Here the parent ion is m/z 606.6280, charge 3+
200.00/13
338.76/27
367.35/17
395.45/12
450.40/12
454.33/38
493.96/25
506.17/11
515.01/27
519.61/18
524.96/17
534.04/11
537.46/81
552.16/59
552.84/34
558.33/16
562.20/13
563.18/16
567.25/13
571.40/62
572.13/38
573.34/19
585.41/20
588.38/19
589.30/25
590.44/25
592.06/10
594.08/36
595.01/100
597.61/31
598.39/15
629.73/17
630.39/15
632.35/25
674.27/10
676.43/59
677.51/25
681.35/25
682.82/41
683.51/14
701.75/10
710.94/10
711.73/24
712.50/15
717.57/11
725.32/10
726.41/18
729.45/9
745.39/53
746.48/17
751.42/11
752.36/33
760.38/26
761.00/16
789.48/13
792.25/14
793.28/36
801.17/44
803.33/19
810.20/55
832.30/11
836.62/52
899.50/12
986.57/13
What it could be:
  AQVFDALSSM(+15.99)ANISGYK	near certain, 99%
Mods: oxidation on M10 | Precursor mass error: -2.4 ppm | Matched intensity: 36% | Source protein: NAD(P) transhydrogenase, mitochondrial (CGI_10012611, K1QU53)
Ion assignments: 450.40 = y8²⁺, 454.33 = y4, 493.96 = y9²⁺, 534.04 = b10²⁺, 537.46 = y10²⁺, 567.25 = y5, 594.08 = y11²⁺, 632.35 = b6, 681.35 = y6, 682.82 = b13²⁺, 726.41 = b14²⁺, 745.39 = b7, 746.48 = b7 isotope, 752.36 = y7, 760.38 = y14²⁺, 810.20 = y15²⁺, 836.62 = b16²⁺, 899.50 = y8, 986.57 = y9

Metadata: Species: Magallana gigas. Recorded for this sample: material: gill mitochondria. Proteins were cut into peptides with trypsin. Fragmentation type: CID. The fragment scans are low resolution (about ±0.5 m/z).